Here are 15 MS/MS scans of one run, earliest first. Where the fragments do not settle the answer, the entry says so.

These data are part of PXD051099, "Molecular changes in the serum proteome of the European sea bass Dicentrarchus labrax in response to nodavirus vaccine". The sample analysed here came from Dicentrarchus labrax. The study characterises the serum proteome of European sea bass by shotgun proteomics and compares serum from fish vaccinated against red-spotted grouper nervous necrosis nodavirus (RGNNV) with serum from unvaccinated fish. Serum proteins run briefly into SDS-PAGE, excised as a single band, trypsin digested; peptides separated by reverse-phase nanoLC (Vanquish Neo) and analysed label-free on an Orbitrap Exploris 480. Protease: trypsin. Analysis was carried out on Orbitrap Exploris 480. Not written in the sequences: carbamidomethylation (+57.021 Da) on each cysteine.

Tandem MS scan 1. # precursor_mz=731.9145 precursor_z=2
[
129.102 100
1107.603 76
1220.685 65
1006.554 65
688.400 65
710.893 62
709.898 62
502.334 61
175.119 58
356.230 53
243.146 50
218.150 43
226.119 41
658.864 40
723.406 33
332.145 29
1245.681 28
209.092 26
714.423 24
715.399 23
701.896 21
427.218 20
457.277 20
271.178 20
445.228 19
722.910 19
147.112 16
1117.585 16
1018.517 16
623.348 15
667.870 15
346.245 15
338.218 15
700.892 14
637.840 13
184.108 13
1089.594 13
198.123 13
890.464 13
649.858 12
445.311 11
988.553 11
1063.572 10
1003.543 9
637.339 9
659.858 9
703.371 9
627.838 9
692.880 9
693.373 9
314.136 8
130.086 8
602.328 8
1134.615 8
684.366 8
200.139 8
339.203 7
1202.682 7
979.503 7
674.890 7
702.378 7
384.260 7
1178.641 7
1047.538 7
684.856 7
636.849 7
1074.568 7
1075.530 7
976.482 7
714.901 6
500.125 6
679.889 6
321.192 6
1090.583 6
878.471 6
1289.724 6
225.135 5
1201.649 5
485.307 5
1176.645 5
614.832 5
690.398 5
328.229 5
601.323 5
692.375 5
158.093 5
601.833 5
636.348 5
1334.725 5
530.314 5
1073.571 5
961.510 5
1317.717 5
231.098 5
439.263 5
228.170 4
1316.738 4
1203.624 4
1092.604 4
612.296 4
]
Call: NKITPLAEEVKAK, carrying a sodium ion in place of a proton (+21.982 Da) at an undetermined site
Posterior probability: 90%
Could also be: n/a
Interpreted peaks:
y1	147.112
y2	218.150
y3	346.245
y4	445.311
y9	1006.554
y10	1107.603
y11	1220.685
y12 2+	674.890
b2	243.146
b3	356.230
b4	457.277
b9	1018.517
b10	1117.585
b11	1245.681
b11 2+	623.348
b12 2+	658.864
y1-H2O	129.102
y1-NH3	130.086
y2-H2O	200.139
y10-H2O	1089.594
y10-NH3	1090.583
y11-H2O	1202.682
y11-NH3 2+	602.328
b2-H2O	225.135
b2-NH3	226.119
b3-H2O	338.218
b3-NH3	339.203
b4-H2O	439.263
b11-NH3 2+	614.832
b12-H2O 2+	649.858
precursor-H2O 2+	722.910
precursor-NH3 2+	723.406
internal-VK	228.170

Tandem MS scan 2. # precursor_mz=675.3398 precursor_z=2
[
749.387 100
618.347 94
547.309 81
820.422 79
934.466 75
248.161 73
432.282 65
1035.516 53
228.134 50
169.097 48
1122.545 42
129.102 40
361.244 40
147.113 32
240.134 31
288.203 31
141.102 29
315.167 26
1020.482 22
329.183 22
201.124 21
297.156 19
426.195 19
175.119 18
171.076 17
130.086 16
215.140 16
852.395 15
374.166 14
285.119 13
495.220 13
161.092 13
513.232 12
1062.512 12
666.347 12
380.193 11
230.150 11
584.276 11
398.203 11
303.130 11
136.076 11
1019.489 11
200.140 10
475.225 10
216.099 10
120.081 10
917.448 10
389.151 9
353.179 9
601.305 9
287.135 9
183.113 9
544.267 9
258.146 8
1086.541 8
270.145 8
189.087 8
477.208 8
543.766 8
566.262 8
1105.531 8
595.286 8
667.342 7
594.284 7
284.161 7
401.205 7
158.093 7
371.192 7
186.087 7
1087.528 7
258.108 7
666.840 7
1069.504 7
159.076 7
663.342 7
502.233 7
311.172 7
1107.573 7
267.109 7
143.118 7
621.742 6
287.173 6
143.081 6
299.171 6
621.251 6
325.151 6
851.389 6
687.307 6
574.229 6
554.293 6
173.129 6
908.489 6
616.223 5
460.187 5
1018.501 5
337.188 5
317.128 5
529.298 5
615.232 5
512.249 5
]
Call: GGLSTNAMAN(+0.98)AITK
Posterior probability: 99%
Could also be: n/a
Chemical formula: C55H96N16O21S | Precursor mass error: -0.5 ppm | Matched intensity: 68% | Bonds covered: 11 of 13
Interpreted peaks:
y1	147.113
y2	248.161
y3	361.244
y4	432.282
y5	547.309
y6	618.347
y7	749.387
y8	820.422
y9	934.466
y10	1035.516
y11	1122.545
b3	228.134
b4	315.167
y1-H2O	129.102
y1-NH3	130.086
y2-H2O	230.150
y5-H2O	529.298
y9-NH3	917.448
b4-H2O	297.156
b5-H2O	398.203
b6-H2O	512.249
b6-NH3	513.232
a3	200.140
a4	287.173
internal-NA-CO	158.093
internal-ST-CO	161.092
internal-ST-H2O	171.076
internal-LS-CO	173.129
internal-LS-H2O	183.113
internal-NA	186.087
internal-ST	189.087
internal-LS	201.124
internal-IT	215.140
internal-TN	216.099
internal-GLS-H2O	240.134
internal-AN(+0.98)A	258.108
internal-GLS	258.146
internal-STN-H2O	285.119
internal-TNA	287.135
internal-STN	303.130
internal-NAM	317.128
internal-AN(+0.98)AI	371.192
internal-STNA	374.166
internal-AMAN(+0.98)	389.151
internal-N(+0.98)AIT	401.205

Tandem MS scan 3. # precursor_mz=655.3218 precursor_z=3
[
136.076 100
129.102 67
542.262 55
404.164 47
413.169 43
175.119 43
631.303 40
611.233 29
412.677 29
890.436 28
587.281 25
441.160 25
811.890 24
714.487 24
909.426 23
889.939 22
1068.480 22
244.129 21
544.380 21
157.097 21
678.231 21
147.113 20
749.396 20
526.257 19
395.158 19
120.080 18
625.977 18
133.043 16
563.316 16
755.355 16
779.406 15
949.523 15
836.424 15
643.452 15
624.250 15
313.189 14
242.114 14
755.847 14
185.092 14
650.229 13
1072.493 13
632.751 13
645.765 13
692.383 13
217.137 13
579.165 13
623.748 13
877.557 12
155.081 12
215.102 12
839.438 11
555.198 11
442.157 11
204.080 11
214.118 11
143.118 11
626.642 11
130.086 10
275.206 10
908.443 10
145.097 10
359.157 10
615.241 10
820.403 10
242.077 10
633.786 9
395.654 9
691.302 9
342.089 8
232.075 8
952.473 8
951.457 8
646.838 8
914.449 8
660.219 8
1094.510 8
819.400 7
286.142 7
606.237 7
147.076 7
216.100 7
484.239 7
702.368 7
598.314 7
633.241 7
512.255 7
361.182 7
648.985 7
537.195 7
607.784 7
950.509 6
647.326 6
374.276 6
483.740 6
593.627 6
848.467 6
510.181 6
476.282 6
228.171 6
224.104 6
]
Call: SPGVLKDGHYCWSSTLR as its M+1 isotope
Posterior probability: 99%
Could also be: n/a
Chemical formula: C86H131N25O26S | Matched intensity: 29% | Bonds covered: 13 of 16
Interpreted peaks:
y1	175.119
y4	476.282
y5	563.316
y6	749.396
y7	909.426
y8	1072.493
y10 2+	633.786
y11 2+	691.302
y12 2+	755.355
y13 2+	811.890
y15 2+	889.939
y15 3+	593.627
y16 3+	625.977
b2	185.092
b3	242.114
b11 2+	607.784
b3-H2O	224.104
a2	157.097
a3	214.118
precursor-H2O 3+	648.985
internal-YCW	510.181
C(cam) immonium	133.043
Y immonium	136.076
y15 2+ isotope	890.436

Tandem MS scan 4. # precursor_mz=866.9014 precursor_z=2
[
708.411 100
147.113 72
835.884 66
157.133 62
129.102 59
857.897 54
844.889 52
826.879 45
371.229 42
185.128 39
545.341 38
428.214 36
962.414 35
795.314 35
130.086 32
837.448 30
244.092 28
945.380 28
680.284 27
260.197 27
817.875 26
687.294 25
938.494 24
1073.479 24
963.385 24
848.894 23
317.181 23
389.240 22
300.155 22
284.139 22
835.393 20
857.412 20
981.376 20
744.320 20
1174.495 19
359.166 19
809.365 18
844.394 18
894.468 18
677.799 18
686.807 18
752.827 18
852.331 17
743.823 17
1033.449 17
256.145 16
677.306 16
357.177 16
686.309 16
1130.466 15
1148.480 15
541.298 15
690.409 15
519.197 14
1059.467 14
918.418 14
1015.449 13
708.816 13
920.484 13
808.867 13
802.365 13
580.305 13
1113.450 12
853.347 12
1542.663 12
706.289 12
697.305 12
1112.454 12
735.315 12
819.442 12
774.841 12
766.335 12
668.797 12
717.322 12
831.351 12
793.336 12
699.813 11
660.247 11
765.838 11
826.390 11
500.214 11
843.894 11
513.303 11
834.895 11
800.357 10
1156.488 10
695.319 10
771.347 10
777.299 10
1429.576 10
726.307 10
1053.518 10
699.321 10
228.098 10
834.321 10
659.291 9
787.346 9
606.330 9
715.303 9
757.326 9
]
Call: ALDQLDDTEYRELK with an aluminium ion in place of three protons (+23.958 Da); the site is not settled
Posterior probability: 90%
Could also be: n/a
Interpreted peaks:
y1	147.113
y2	260.197
y3	389.240
y4	545.341
y5	708.411
y6	837.448
y7	938.494
y8	1053.518
y11 2+	717.322
y12 2+	774.841
b2	185.128
b3	300.155
b4	428.214
b5	541.298
b6	680.284
b7	795.314
y1-H2O	129.102
y1-NH3	130.086
y3-H2O	371.229
y6-H2O	819.442
y7-H2O	920.484
y9-H2O	1174.495
y11-NH3 2+	708.816
y12-H2O 2+	765.838
y12-NH3 2+	766.335
b7-H2O	777.299
a2	157.133
a5	513.303
precursor-H2O 2+	857.897
internal-LDQ	357.177

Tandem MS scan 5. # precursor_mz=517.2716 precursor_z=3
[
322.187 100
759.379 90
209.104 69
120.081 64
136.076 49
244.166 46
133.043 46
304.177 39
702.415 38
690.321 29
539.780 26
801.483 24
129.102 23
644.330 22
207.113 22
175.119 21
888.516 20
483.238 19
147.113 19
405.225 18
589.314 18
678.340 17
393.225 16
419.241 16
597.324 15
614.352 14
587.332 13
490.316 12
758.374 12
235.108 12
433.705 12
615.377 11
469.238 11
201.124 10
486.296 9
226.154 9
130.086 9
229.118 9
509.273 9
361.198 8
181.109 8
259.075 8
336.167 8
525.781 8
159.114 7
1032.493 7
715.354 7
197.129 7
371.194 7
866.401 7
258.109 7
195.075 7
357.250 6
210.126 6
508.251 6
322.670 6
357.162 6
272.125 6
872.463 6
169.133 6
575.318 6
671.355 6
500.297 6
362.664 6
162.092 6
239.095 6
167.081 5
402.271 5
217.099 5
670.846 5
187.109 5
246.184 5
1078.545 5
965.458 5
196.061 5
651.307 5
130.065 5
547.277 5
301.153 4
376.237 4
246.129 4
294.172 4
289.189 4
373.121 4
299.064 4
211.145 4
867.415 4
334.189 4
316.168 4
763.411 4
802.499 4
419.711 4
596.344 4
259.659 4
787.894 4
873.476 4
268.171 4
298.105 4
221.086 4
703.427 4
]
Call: HAIPVCLPT(-18.01)ADFAR
Posterior probability: 85%
Could also be: anything else - 15%
Chemical formula: C70H108N20O18S | Precursor mass error: +3.8 ppm | Matched intensity: 40% | Bonds covered: 9 of 13
Interpreted peaks:
y1	175.119
y3	393.225
y4	508.251
y7	759.379
y8	872.463
y9	1032.493
y12 2+	671.355
b2	209.104
b3	322.187
b4	419.241
b4 2+	210.126
b5 2+	259.659
b6	678.340
b3-H2O	304.177
b5-H2O	500.297
a2	181.109
internal-PVC	357.162
F immonium	120.081
C(cam) immonium	133.043

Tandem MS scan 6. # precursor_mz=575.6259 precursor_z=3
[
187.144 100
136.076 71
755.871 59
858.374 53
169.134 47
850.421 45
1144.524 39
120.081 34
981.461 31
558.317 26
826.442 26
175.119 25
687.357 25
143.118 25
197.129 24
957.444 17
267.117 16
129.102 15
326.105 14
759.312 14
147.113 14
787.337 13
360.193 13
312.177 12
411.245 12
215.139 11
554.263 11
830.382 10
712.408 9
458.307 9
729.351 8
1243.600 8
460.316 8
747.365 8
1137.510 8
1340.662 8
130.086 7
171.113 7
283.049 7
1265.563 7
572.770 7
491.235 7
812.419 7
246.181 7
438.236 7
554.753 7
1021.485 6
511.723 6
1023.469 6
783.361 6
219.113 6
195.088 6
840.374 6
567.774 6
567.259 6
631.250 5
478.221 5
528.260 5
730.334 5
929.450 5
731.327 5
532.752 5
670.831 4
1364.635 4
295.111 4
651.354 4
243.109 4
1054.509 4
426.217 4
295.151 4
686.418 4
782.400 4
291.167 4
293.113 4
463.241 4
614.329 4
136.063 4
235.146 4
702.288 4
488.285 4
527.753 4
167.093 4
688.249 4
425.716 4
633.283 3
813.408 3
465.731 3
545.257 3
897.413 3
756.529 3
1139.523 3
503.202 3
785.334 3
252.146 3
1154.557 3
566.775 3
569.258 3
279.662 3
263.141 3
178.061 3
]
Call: TLSQRLEDMYNQVK
Posterior probability: 99%
Could also be: n/a
Chemical formula: C73H121N21O25S | Precursor mass error: -0.3 ppm | Matched intensity: 30% | Bonds covered: 9 of 13
Interpreted peaks:
y1	147.113
y2	246.181
y4	488.285
y5	651.354
y6	782.400
y7	897.413
y9	1139.523
y12 2+	755.871
y13 2+	812.419
b2	215.139
y1-H2O	129.102
y1-NH3	130.086
y12-NH3 2+	747.365
b2-H2O	197.129
b8-H2O 2+	463.241
a2	187.144
Y immonium	136.076

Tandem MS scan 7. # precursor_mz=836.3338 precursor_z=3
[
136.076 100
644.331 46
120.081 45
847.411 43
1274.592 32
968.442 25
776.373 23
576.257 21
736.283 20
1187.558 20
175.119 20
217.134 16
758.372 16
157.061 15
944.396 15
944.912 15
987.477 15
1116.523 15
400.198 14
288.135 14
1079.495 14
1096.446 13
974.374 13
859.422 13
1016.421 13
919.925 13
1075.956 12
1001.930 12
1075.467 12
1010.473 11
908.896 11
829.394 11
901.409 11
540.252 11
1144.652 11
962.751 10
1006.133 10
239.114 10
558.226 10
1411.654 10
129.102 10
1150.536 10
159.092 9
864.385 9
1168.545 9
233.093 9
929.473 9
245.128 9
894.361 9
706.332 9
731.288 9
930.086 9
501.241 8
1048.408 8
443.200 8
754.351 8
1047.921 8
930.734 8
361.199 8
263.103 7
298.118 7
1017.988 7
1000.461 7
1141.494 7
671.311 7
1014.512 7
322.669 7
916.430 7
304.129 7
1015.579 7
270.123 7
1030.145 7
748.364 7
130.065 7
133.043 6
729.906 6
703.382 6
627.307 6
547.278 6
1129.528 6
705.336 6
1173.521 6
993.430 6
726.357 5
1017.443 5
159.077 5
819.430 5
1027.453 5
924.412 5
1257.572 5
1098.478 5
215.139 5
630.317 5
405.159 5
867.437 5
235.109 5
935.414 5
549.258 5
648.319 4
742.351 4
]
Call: none found

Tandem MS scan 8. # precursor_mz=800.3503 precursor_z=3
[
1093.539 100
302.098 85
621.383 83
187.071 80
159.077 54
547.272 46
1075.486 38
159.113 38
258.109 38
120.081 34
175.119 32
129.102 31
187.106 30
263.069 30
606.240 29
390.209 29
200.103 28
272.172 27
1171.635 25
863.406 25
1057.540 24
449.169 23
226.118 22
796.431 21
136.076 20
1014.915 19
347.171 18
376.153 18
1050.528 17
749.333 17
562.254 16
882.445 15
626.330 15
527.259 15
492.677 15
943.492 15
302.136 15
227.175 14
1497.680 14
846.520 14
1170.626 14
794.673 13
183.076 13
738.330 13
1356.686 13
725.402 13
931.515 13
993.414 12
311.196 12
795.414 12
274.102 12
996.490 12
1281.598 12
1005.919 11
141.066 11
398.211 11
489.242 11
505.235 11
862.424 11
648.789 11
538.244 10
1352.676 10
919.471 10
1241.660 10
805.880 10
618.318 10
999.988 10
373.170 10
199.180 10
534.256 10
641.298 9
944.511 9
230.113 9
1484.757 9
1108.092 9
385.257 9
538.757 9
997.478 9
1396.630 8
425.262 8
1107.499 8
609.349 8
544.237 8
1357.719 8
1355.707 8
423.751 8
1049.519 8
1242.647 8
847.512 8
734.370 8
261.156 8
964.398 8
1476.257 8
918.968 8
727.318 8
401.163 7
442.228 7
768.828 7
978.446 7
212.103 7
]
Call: GEALTEETDVQLPDNMIDGSAR and a potassium ion in place of a proton (+37.956 Da), position not fixed by the fragments
Posterior probability: 90%
Could also be: n/a
Interpreted peaks:
y1	175.119
y4	390.209
y5	505.235
y6	618.318
y8	863.406
y9	978.446
y10	1075.486
y10 2+	538.244
y17 2+	964.398
y18 2+	1014.915
y20 3+	738.330
b2	187.071
b3	258.109
y18-H2O 2+	1005.919
a2	159.077
a3	230.113
precursor-NH3 3+	794.673
internal-IDGS	373.170

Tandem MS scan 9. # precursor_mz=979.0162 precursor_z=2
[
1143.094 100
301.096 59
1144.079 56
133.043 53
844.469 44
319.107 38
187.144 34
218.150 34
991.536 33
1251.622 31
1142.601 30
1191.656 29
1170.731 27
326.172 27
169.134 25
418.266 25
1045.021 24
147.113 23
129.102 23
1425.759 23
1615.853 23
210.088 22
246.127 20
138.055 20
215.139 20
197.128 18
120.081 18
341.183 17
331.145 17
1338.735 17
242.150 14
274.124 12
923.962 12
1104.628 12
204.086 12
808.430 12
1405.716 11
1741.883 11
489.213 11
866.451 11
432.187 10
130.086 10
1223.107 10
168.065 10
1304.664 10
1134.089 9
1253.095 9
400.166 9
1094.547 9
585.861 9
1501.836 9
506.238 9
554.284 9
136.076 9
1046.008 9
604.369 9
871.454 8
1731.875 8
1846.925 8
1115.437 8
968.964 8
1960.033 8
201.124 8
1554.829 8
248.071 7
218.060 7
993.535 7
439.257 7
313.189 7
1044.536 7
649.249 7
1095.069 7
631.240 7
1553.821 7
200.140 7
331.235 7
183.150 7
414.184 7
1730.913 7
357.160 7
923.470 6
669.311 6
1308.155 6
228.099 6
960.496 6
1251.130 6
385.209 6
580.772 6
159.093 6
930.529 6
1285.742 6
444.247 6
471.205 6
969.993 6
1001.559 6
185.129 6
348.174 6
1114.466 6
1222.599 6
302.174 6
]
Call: TISTQSFSIFPFRPEAK as its M+1 isotope
Posterior probability: 99%
Could also be: n/a
Chemical formula: C91H138N22O26 | Matched intensity: 28% | Bonds covered: 12 of 16
Interpreted peaks:
y1	147.113
y2	218.150
y4	444.247
y7	844.469
y8	991.536
y9	1104.628
y10	1191.656
y11	1338.735
y12	1425.759
y13	1553.821
y15	1741.883
y15 2+	871.454
b2	215.139
b3	302.174
y1-H2O	129.102
y1-NH3	130.086
y2-H2O	200.140
y2-NH3	201.124
b2-H2O	197.128
b4-H2O	385.209
b10-H2O	1094.547
a2	187.144
precursor-NH3 2+	969.993
F immonium	120.081
y13 isotope	1554.829

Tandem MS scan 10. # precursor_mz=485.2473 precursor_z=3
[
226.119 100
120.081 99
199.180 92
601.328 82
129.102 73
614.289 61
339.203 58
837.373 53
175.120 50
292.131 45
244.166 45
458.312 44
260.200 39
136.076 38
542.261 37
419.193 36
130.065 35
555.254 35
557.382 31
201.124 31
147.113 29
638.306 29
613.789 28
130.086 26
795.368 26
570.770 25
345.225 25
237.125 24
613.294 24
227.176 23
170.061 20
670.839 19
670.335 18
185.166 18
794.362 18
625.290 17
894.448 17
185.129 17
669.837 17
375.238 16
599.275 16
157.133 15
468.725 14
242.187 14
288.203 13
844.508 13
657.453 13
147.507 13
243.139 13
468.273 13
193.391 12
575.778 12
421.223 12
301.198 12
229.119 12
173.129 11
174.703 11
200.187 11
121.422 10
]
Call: ILSGFVPDPESLR plus an aluminium ion in place of three protons (+23.958 Da), site not determined
Posterior probability: 90%
Could also be: n/a
Interpreted peaks:
y1	175.120
y2	288.203
y3	375.238
y5	601.328
y7	837.373
y7 2+	419.193
y8 2+	468.725
y9 2+	542.261
y10 2+	570.770
y11 2+	614.289
y12 2+	670.839
b2	227.176
a2	199.180
internal-SGF	292.131
F immonium	120.081

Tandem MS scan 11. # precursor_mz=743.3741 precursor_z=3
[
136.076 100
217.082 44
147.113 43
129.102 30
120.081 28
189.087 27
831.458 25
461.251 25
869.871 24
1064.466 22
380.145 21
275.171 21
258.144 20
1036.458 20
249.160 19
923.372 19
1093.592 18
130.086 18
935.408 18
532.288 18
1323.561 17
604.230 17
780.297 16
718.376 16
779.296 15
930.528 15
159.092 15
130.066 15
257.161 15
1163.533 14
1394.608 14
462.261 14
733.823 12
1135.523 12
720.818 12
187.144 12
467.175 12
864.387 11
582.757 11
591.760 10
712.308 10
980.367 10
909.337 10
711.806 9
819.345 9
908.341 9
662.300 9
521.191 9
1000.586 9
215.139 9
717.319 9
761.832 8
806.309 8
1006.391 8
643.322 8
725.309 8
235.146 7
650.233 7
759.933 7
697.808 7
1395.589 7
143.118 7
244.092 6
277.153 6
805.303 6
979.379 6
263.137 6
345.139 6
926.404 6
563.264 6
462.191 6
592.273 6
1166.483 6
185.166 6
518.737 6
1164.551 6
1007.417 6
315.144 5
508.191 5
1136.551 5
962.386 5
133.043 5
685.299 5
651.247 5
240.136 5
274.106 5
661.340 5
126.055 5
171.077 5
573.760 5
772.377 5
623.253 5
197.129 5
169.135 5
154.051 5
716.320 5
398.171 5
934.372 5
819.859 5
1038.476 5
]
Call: N(+0.98)GKSGGEYELVYVLNQDTIK
Posterior probability: 85%
Could also be: anything else - 15%
Chemical formula: C98H154N24O35 | Precursor mass error: -0.2 ppm | Matched intensity: 28% | Bonds covered: 7 of 19
Interpreted peaks:
y1	147.113
y6	718.376
y7	831.458
y8	930.528
y9	1093.592
b9	923.372
b9 2+	462.191
b10	1036.458
b10 2+	518.737
b11	1135.523
y1-H2O	129.102
y1-NH3	130.086
internal-GGE	244.092
internal-QDT	345.139
Y immonium	136.076

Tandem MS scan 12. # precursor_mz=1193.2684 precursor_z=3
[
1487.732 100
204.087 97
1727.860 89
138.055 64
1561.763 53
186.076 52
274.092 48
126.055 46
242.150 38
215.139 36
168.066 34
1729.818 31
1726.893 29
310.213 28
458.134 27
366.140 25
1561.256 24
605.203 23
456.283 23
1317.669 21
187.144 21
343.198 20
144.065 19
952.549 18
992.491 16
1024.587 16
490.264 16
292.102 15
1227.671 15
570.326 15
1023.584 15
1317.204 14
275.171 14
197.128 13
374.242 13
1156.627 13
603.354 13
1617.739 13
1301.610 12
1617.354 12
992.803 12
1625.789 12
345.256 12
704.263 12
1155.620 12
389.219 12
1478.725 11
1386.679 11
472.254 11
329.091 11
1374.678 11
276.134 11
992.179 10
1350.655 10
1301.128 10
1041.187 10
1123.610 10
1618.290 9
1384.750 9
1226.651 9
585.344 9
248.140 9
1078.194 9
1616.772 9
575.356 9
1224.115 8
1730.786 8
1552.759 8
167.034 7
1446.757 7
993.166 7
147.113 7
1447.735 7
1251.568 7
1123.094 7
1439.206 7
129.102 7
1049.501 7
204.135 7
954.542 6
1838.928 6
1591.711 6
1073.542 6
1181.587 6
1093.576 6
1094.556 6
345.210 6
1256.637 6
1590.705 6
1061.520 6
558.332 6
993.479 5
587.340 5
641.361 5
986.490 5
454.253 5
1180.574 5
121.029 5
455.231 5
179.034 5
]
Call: ITIQFPEDSVSDVTQNRFDKYFSGSELVVAGK as its M+1 isotope
Posterior probability: 99%
Could also be: n/a
Chemical formula: C160H246N40O53 | Matched intensity: 31% | Bonds covered: 16 of 31
Interpreted peaks:
y1	147.113
y2	204.135
y3	275.171
y4	374.242
y11	1093.576
y12	1256.637
y13	1384.750
y19 2+	1073.542
y20 2+	1123.094
y22 2+	1224.115
y25 2+	1374.678
y26 2+	1439.206
y27 2+	1487.732
y28 2+	1561.256
b2	215.139
b4	456.283
b5	603.354
b27 2+	1552.759
y1-H2O	129.102
y27-H2O 2+	1478.725
y29-NH3 2+	1616.772
b2-H2O	197.128
b3-H2O	310.213
b5-H2O	585.344
b23-H2O 2+	1350.655
a2	187.144
a5	575.356
internal-TIQ	343.198
internal-IQF	389.219
internal-TIQF	490.264
y28 2+ isotope	1561.763

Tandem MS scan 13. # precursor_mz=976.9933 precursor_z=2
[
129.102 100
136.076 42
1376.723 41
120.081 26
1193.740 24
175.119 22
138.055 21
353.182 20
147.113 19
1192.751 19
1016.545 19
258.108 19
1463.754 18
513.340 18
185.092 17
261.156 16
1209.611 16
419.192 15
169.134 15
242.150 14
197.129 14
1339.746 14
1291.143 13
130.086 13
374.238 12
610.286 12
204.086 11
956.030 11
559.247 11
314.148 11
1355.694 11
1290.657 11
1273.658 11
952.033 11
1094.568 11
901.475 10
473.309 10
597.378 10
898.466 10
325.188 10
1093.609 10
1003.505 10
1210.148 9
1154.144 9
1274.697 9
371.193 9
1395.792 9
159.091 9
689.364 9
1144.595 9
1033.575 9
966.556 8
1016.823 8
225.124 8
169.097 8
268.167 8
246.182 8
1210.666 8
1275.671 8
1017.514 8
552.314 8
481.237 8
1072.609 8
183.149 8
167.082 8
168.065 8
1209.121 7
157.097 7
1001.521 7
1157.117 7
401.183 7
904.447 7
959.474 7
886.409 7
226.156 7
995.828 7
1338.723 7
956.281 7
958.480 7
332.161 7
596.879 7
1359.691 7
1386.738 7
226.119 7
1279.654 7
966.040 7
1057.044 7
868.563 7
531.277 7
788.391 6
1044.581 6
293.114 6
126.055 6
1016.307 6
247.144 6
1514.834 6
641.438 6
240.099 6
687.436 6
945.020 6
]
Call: GTPSFSPAN(+0.98)GYWTIVLNK
Posterior probability: 95%
Could also be: n/a
Chemical formula: C91H133N21O27 | Precursor mass error: +2.1 ppm | Matched intensity: 32% | Bonds covered: 9 of 17
Interpreted peaks:
y1	147.113
y2	261.156
y3	374.238
y4	473.309
y6	687.436
y9	1093.609
y11	1279.654
y12	1376.723
y13	1463.754
y1-H2O	129.102
y1-NH3	130.086
y12-NH3	1359.691
b6-H2O	559.247
internal-PSF-H2O	314.148
internal-PSF	332.161
internal-PSFS	419.192
F immonium	120.081
Y immonium	136.076
W immonium	159.091

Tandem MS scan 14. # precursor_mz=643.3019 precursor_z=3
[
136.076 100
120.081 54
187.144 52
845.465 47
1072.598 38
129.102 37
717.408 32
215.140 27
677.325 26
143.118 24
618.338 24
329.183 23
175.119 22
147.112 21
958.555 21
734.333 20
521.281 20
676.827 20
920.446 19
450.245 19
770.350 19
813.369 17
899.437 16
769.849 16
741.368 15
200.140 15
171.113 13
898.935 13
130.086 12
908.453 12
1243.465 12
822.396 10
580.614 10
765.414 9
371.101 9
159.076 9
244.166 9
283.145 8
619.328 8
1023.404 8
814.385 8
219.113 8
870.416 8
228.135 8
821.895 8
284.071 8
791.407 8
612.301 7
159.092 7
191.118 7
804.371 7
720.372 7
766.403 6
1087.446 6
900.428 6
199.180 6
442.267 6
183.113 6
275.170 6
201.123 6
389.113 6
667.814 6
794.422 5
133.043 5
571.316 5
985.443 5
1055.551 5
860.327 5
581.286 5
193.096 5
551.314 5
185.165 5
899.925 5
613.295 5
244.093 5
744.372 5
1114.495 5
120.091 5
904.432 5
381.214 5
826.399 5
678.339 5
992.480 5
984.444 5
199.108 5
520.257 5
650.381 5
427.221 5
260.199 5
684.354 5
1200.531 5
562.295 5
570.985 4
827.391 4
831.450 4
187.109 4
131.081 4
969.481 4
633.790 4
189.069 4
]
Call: MGPTEVLIEMQDWTGAK with a sodium ion in place of a proton (+21.982 Da); the site is not settled
Posterior probability: 40%
Could also be: anything else - 60%
Interpreted peaks:
y1	147.112
y3	275.170
y5	562.295
y6	677.325
y9	1087.446
y10	1200.531
y14 2+	821.895
y15 2+	870.416
y15 3+	580.614
y16 2+	898.935
b2	189.069
b9	992.480
y1-H2O	129.102
y1-NH3	130.086
y2-H2O	200.140
y2-NH3	201.123
y14-NH3 2+	813.369
W immonium	159.092
y14 2+ isotope	822.396
y16 2+ isotope	899.437

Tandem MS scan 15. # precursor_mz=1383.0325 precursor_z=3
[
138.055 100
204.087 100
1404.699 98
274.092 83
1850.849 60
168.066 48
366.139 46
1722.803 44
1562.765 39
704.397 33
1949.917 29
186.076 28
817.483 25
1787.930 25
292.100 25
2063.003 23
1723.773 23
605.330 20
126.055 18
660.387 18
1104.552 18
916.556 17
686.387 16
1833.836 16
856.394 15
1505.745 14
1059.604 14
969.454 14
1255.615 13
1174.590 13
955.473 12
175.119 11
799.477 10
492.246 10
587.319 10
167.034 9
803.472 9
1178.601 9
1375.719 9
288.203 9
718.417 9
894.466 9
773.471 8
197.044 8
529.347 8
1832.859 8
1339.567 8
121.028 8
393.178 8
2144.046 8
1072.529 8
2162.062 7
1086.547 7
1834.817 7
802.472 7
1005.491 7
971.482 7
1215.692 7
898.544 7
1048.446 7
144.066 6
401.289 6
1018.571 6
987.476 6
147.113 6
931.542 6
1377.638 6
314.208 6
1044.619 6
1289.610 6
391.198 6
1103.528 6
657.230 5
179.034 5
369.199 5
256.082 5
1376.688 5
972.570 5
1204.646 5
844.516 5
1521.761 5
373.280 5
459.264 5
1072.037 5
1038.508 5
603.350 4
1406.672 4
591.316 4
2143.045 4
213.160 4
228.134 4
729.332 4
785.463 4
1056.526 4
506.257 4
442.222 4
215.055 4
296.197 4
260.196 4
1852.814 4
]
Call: VSLEFSPSSAVPGEETTLQVTAQPDSLCGVSAVDQSVLIK as its M+1 isotope
Posterior probability: 90%
Could also be: n/a
Chemical formula: C179H293N45O65S | Matched intensity: 13% | Bonds covered: 11 of 39
Interpreted peaks:
y1	147.113
y2	260.196
y3	373.280
y7	802.472
y9	972.570
y10	1059.604
y12	1215.692
y13	1375.719
y17	1787.930
y17 2+	894.466
y29 2+	1521.761
b10	1005.491
b11	1104.552
y30-NH3 2+	1562.765
b10-H2O	987.476
b11-H2O	1086.547
b21-NH3	2143.045
precursor-H2O 3+	1376.688
y7 isotope	803.472
b21-NH3 isotope	2144.046